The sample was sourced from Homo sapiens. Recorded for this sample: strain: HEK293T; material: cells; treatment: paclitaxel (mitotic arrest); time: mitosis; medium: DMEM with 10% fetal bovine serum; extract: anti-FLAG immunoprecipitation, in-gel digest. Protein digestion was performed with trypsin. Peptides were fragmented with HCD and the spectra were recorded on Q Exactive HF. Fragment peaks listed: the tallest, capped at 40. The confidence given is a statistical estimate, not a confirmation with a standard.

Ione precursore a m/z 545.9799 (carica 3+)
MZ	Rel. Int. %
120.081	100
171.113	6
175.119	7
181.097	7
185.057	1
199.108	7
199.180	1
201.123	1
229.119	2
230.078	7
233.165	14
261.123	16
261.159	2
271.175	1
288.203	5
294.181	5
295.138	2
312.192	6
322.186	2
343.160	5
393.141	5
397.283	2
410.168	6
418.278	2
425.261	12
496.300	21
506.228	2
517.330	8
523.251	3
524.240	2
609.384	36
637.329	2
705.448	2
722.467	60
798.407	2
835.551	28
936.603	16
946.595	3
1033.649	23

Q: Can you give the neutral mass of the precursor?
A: That works out to 1634.918 Da: (m/z − 1.00728) × 3.

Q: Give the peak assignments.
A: 120.08 -> F immonium; 722.47 -> y6; 609.38 -> y5; 835.55 -> y7; 1033.65 -> y9; 496.30 -> y4; 261.12 -> b2; 936.60 -> y8; 233.17 -> internal FL-28; 425.26 -> y3; 517.33 -> y9(2+); 199.11 -> internal PT; 230.08 -> internal DN; 181.10 -> internal PT-18; 175.12 -> y1; 312.19 -> internal PTI; 171.11 -> internal PT-28; 288.20 -> y2; 343.16 -> internal LDN; 294.18 -> internal PTI-18; 229.12 -> internal LD; 261.16 -> internal FL; 705.45 -> y6-17; 322.19 -> internal LAH; 418.28 -> y7(2+); 271.18 -> y2-17; 201.12 -> internal LD-28

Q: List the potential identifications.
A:
1. (ac)-AFLDNPTIILAHIR | confident

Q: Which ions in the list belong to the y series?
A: y1, y2, y3, y4, y5, y6, y7, y8 and y9.